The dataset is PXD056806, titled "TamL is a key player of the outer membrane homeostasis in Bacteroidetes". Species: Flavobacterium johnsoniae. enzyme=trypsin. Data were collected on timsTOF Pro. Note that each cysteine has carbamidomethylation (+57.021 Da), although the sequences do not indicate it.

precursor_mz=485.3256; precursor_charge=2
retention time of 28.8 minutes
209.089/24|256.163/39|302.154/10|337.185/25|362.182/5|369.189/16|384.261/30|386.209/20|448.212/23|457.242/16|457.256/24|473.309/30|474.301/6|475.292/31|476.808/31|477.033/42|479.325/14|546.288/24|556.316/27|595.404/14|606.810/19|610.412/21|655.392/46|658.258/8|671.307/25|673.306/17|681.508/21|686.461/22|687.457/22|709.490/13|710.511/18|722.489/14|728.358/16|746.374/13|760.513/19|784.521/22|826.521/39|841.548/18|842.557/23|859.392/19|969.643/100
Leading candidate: KGVVILVNK
Confidence in the match: confident
PTMs: none
Mass error: -1.7 ppm
Explained intensity: 27%
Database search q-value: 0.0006
Protein: GTPase Der (der, A5FIR0)
Position in protein: 289-297
Organism: Flavobacterium johnsoniae
What each peak is: 969.643 parent; 476.808 parent-NH3^2+; 384.261 b4; 473.309 y4; 784.521 y7; 841.548 y8; 479.325 b5-H2O; 709.490 b7